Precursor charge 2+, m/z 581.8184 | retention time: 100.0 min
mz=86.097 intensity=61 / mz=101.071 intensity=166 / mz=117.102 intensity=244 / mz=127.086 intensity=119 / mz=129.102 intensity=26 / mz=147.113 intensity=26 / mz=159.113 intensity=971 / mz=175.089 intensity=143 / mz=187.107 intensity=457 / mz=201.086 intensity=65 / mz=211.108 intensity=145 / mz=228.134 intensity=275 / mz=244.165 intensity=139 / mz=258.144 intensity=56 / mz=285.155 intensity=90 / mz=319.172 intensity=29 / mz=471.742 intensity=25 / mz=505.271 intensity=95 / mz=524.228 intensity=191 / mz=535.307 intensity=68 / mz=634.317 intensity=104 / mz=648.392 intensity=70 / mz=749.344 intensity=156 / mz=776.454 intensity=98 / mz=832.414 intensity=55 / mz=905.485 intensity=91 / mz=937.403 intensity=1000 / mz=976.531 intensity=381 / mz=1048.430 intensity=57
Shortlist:
#1 SVAEQLSTSIK - very strong
PTMs: none
Formula: C49H87N13O19
Calculated monoisotopic mass: 1161.6241 Da
Error: -1.6 ppm
Explained intensity: 47%
Species: Pseudomonas putida
Peaks accounted for: y1 +K = 147.113, y5 = 535.307, y6 +L = 648.392, y7 +Q = 776.454, y8 +E = 905.485, y9 +A = 976.531, b2 +SV = 187.107, b3 +A = 258.144, y1-H2O = 129.102, a2 = 159.113, AE internal = 201.086, imm L/I = 86.097, imm Q = 101.071

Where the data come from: Sample organism: Pseudomonas putida KT2440. Cells grown in M9 glucose + casamino acids to mid-log (OD580 ~1.0); whole-cell proteome trypsin digested; label-free LC-MS/MS on Agilent 1200 nanoLC with LTQ Orbitrap XL; MaxQuant/Perseus quantification. Sample conditions: strain: PaW85 (KT2440 isogenic); material: whole cells; genotype: wild type; medium: M9 glucose + casamino acids; time: mid-log phase. Enzyme used for proteolysis: trypsin. MS instrument: LTQ Orbitrap XL.